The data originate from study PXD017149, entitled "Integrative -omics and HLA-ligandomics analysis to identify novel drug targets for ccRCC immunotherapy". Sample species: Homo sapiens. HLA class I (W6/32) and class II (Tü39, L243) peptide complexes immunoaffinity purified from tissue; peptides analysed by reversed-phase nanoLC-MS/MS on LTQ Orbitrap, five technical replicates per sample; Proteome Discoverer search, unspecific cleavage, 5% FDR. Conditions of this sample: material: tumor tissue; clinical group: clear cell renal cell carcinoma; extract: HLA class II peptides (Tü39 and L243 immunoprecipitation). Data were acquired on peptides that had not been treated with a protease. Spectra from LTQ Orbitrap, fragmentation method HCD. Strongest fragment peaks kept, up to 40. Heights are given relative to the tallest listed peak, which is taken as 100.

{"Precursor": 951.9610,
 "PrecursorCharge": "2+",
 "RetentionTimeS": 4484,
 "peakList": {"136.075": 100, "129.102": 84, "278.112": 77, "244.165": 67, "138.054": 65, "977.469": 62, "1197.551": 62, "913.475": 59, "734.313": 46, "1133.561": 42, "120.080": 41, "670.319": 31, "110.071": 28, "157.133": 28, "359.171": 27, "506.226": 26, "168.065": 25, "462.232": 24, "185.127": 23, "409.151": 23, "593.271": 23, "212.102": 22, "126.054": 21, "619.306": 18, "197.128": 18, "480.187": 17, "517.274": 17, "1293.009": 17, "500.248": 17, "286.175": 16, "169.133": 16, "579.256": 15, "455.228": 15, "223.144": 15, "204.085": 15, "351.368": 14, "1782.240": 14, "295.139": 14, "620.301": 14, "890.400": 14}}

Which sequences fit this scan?
AIYNMIGYPNFIM[+15.9949]DPK
Reliability: firm
Runners-up: none found

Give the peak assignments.
Imm-Y 136.075
y(1)-H2O 129.102
y(2) 244.165
y(8) 977.469
y(10) 1197.551
y(8)-CH4SO 913.475
int PNFIM[+15.9949]D 734.313
y(10)-CH4SO 1133.561
Imm-F 120.080
a(2) 157.133
int NMI 359.171
y(4) 506.226
b(4) 462.232
b(2) 185.127
int YNM 409.151
b(5) 593.271
y(5) 619.306

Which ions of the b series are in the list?
b2, b4 and b5.

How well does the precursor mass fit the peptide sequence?
By calculation the m/z is 951.9601, which means an error of +1.0 ppm.

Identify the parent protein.
Endothelin-converting enzyme 1 (ECE1, P42892), residues 499 to 514.